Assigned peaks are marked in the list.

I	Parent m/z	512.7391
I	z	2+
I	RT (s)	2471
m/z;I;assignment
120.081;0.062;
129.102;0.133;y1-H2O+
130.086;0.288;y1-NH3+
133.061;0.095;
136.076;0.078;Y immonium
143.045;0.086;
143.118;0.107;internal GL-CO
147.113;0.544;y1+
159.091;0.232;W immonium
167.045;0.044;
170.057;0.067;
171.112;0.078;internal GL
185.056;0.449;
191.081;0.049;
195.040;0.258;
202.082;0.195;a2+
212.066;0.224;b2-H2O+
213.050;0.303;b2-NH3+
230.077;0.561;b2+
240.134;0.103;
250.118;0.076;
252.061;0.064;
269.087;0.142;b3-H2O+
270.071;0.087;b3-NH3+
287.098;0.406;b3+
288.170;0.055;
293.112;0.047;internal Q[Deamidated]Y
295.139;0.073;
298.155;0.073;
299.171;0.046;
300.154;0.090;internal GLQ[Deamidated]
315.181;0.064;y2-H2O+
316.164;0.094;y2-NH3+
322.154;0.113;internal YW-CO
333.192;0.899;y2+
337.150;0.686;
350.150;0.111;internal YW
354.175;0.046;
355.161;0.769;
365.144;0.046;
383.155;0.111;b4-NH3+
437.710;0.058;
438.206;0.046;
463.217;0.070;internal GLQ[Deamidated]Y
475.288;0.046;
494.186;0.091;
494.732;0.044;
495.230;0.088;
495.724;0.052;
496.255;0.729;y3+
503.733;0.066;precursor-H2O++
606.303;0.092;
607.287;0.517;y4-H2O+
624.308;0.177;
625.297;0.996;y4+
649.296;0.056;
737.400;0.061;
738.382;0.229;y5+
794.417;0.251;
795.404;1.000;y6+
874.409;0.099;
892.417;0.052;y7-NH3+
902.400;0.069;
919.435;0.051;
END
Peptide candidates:
- DNGLQ[Deamidated]YWK, 99%
Chemical formula: C47H65N11O15
Matched intensity: 66%
Bonds covered: 6 of 7
Protein: Thioredoxin domain-containing protein 3 (NME8, Q8N427)
Location: 391-398
Neutral mass: 1023.464 Da

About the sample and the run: The origin of the sample is Homo sapiens. The digesting enzyme was trypsin. Fragmentation: HCD.